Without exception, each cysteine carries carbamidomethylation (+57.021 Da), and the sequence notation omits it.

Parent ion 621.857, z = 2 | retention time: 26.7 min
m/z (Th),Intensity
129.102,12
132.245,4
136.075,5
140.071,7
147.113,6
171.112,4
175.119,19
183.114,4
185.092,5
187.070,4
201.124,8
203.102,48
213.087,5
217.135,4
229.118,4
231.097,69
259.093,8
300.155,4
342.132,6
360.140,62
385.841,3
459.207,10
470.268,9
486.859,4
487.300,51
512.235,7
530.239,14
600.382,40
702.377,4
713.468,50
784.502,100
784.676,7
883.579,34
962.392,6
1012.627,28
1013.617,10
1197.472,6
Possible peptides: {"TEEVAIIPSKR": 0.99}
Modifications: none; Molecular formula: C54H95N15O18; Monoisotopic mass: 1241.6980 Da; Share of listed intensity explained: 87%; Bond coverage: 7 of 10; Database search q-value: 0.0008; Observed mass: 1241.699 Da; Cleavage: one end was not made by the enzyme
Explained peaks: 784.502 is y7 | 231.097 is b2 | 360.140 is b3 | 487.300 is y4 | 713.468 is y6 | 203.102 is a2 | 600.382 is y5 | 883.579 is y8 | 1012.627 is y9 | 175.119 is y1 | 530.239 is b5 | 459.207 is b4 | 470.268 is y4-NH3 | 201.124 is int EV-CO | 259.093 is int EE | 512.235 is b5-H2O | 342.132 is b3-H2O | 185.092 is int PS | 213.087 is b2-H2O | 300.155 is int EVA | 229.118 is int EV | 171.112 is int VA

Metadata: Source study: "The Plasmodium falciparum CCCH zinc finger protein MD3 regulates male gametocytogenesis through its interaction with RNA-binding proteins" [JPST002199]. Experimental condition: organism: Plasmodium falciparum. Digestion: trypsin. Note that fragmentation was by HCD.